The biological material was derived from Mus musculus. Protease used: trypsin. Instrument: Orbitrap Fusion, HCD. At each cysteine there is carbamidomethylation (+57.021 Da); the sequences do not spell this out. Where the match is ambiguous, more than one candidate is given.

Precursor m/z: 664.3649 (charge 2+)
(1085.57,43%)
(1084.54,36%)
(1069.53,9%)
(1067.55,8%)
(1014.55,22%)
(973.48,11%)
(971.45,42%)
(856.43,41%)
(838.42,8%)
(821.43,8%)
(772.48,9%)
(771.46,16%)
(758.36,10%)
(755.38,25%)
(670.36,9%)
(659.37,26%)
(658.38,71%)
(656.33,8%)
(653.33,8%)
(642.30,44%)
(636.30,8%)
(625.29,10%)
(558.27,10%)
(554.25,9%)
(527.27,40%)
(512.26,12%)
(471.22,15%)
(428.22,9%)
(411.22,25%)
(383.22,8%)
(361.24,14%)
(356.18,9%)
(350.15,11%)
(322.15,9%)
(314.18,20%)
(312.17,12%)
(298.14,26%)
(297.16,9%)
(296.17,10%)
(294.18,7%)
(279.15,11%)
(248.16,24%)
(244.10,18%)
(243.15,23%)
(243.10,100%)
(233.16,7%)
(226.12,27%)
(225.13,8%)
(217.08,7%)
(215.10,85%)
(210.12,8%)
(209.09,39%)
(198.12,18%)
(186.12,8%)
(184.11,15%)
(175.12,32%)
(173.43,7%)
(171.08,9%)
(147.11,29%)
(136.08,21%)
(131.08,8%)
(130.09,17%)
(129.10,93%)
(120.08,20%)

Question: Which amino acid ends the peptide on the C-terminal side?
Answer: Lysine, i.e. K.

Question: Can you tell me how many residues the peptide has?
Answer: Number of residues: 12.

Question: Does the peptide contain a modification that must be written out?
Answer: No, there is none to report.

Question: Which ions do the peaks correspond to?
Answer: y1 +K (147.11) | y2 +T (248.16) | y3 +L (361.24) | y6 +PAE (658.38) | y7 +L (771.46) | y9 +NE (1014.55) | y10 +A (1085.57) | b2 +NK (243.15) | b3 +A (314.18) | b4 +N (428.22) | b6 +EL (670.36) | y1-18 (129.10) | y1-17 (130.09) | y10-18 (1067.55) | b2-18 (225.13) | b2-17 (226.12) | b3-18 (296.17) | b3-17 (297.16) | b6-17 (653.33) | b8-17 (821.43) | internal PAE (298.14) | internal ELPA (411.22)

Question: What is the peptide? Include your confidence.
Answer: NKANELPAELTK (0.99)

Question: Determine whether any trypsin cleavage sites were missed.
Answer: 1, on the C-terminal side of K2.

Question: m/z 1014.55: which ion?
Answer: What appears at m/z 1014.55 is y9, namely the last 9 residues (NELPAELTK), charge 1+.

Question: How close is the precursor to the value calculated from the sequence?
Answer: A theoretical m/z of 664.3644 puts the error at +0.7 ppm.